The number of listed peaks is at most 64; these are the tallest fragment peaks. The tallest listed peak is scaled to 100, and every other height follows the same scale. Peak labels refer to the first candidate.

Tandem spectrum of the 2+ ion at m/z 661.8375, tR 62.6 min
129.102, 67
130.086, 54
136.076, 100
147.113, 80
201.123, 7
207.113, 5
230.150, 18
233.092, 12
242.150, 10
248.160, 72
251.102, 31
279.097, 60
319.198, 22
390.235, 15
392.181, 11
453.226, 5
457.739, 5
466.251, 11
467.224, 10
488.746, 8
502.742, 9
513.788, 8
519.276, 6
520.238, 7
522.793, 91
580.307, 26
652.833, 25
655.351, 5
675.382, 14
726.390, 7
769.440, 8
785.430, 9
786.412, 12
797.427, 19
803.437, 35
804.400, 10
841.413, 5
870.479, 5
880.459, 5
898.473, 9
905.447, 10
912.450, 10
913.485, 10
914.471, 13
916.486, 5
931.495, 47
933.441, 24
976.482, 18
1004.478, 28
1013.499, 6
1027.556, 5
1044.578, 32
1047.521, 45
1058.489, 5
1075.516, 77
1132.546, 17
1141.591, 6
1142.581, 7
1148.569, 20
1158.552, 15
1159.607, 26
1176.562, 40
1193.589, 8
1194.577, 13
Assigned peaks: 147.113 = y1, 248.160 = y2, 319.198 = y3, 390.235 = y4, 519.276 = y5, 675.382 = y6, 803.437 = y7, 931.495 = y8, 466.251 = y8^2+, 1044.578 = y9, 522.793 = y9^2+, 1159.607 = y10, 580.307 = y10^2+, 279.097 = b2, 392.181 = b3, 520.238 = b4, 804.400 = b6, 933.441 = b7, 467.224 = b7^2+, 1004.478 = b8, 502.742 = b8^2+, 1075.516 = b9, 1176.562 = b10, 129.102 = y1-H2O, 130.086 = y1-NH3, 230.150 = y2-H2O, 785.430 = y7-H2O, 786.412 = y7-NH3, 913.485 = y8-H2O, 914.471 = y8-NH3, 457.739 = y8-NH3^2+, 1027.556 = y9-NH3, 513.788 = y9-H2O^2+, 1141.591 = y10-H2O, 1142.581 = y10-NH3, 1058.489 = b9-NH3, 1158.552 = b10-H2O, 251.102 = a2, 905.447 = a7, 976.482 = a8, 1047.521 = a9, 1148.569 = a10, 652.833 = precursor-H2O^2+, 242.150 = int(LQ), 136.076 = immonium Y
Top hit: YDLQQREAATK, 0.99
PTMs: none
Chemical formula: C56H91N17O20
Calculated mass: 1321.6626 Da
Mass error: -1.6 ppm
Share of listed intensity explained: 89%
Backbone bonds with an ion: 10 of 10
Termini: one end was not made by the enzyme

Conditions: Digestion enzyme: trypsin. Spectra were recorded on Orbitrap Exploris 480 using HCD fragmentation.